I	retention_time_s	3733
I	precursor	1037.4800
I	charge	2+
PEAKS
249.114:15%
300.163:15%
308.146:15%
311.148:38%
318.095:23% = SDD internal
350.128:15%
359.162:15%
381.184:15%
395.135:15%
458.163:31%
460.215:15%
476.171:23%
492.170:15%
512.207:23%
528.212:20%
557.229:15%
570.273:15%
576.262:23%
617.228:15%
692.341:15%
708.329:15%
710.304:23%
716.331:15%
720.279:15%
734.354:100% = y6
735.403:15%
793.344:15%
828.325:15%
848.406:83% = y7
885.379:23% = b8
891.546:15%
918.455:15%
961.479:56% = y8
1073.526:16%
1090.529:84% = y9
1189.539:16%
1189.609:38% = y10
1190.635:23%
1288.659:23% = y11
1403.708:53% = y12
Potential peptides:
* FYSASDDVVELNPSNFNR (probable)
Modified residues: none; Elemental formula: C91H132N24O32; Monoisotopic mass: 2072.9439 Da; Error: +0.7 ppm; Bonds covered: 7 of 17; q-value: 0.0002; Measured neutral mass: 2072.945 Da; Order taken from the database: F1-D6, P13-R18

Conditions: This sample is of Oncorhynchus mykiss origin. Rainbow trout were bath-exposed to Yersinia ruckeri biotype 1 (CSF007-82) or biotype 2 (A7959-11), or mock-exposed to sterile broth, and the posterior intestinal mucosa was sampled to profile proteome changes. Pools of three fish form three biological replicates per group; these runs are the information-dependent acquisition runs at 3 days post exposure. Recorded for this sample: material: posterior intestinal mucosa; treatment: Yersinia ruckeri biotype 1 (CSF007-82) bath exposure; time: 3 days post exposure; extract: FASP tryptic digest. The digestion used trypsin. The experiment used TripleTOF 5600 as its mass spectrometer.